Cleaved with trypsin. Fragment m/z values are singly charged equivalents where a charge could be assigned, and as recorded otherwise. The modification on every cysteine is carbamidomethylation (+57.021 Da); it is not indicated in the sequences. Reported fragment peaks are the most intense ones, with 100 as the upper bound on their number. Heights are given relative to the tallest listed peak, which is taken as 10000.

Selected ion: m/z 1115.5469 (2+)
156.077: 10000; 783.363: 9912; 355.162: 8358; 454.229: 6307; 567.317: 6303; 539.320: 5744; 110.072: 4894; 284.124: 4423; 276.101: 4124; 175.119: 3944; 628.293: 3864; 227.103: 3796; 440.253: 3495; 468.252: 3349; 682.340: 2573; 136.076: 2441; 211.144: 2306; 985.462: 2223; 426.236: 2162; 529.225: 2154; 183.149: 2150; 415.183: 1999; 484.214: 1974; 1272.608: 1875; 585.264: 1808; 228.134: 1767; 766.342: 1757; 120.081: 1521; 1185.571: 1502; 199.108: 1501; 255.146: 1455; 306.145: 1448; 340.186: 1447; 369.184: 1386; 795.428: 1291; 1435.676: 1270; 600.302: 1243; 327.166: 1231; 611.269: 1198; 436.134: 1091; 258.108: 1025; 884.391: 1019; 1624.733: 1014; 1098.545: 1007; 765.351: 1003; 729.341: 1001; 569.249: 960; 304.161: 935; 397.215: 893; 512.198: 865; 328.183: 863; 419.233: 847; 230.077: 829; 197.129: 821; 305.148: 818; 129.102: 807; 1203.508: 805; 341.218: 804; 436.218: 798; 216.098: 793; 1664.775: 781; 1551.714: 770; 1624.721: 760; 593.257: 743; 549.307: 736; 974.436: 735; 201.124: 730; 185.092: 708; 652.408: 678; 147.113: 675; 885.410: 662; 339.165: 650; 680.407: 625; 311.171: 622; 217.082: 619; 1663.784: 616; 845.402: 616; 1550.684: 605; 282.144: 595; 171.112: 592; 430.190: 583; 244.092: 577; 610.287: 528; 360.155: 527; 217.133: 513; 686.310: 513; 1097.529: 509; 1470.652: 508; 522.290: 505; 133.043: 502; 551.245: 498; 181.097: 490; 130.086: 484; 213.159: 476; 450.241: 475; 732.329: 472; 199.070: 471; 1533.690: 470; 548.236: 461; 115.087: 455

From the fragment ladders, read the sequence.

The neutral mass of the precursor (m/z 1115.5469, 2+) is 2229.079 Da.

From the C-terminus, the y series, with water plus one proton (19.018) as its origin:
y1 156.077: +137.059 = H
y2 255.146: +99.069 = V
y3 369.184: +114.038 = N
y4 484.214: +115.030 = D
y5 585.264: +101.050 = T
y6 686.310: +101.046 = T
y7 783.363: +97.053 = P
y9 985.462: +202.099 = a mass that would fit T + T
y10 1098.545: +113.083 = L/I
y11 1185.571: +87.026 = S
y12 1272.608: +87.037 = S
y13 1435.676: +163.068 = Y
y14 1550.684: +115.008 = D
y15 1663.784: +113.100 = L/I
Delta (MH+ - last y): 566.30 = a gap, left open

From a start of one proton (1.007), the b ions read from the N-terminal end:
b2 211.144: +210.137 = possibly L/I + P (order not shown)
b3 340.186: +129.042 = E
b4 397.215: +57.029 = G
b5 468.252: +71.037 = A
b6 567.317: +99.065 = V
b7 680.407: +113.090 = L/I
b8 795.428: +115.021 = D

These singly charged ions give only part of the sequence: <210.137>EGAVLDYSSL<202.099>PTTDNVH. Read L as L or I.

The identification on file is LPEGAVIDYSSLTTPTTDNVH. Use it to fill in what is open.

210.137 Da is LP, whose residues add up to 210.137.
202.099 Da is TT, whose residues add up to 202.095.
The whole peptide comes to 2229.080 Da, against 2229.079 measured.

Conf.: 99%
Marked peaks:
| m/z | ion |
|---|---|
| 156.077 | y1 |
| 255.146 | y2 |
| 369.184 | y3 |
| 484.214 | y4 |
| 585.264 | y5 |
| 686.310 | y6 |
| 783.363 | y7 |
| 985.462 | y9 |
| 1098.545 | y10 |
| 1185.571 | y11 |
| 1272.608 | y12 |
| 1435.676 | y13 |
| 1550.684 | y14 |
| 1663.784 | y15 |
| 211.144 | b2 |
| 340.186 | b3 |
| 397.215 | b4 |
| 468.252 | b5 |
| 567.317 | b6 |
| 680.407 | b7 |
| 795.428 | b8 |
| 765.351 | y7-18 |
| 766.342 | y7-17 |
| 628.293 | y12-17^2 |
| 1533.690 | y14-17 |
| 450.241 | b5-18 |
| 549.307 | b6-18 |
| 183.149 | a2 |
| 440.253 | a5 |
| 539.320 | a6 |
| 652.408 | a7 |
| 171.112 | internal-AV |
| 181.097 | internal-TP-18 |
| 199.070 | internal-TD-18 |
| 199.108 | internal-TP |
| 201.124 | internal-SL |
| 213.159 | internal-VI |
| 217.082 | internal-TD |
| 227.103 | internal-PE |
| 228.134 | internal-GAV |
| 230.077 | internal-DN |
| 258.108 | internal-EGA |
| 284.124 | internal-PEG |
| 341.218 | internal-GAVI |
| 355.162 | internal-PEGA |
| 415.183 | internal-PTTD |
| 454.229 | internal-PEGAV |
| 529.225 | internal-PTTDN |
| 110.072 | imm H |
| 136.076 | imm Y |
| 1664.775 | y15+i |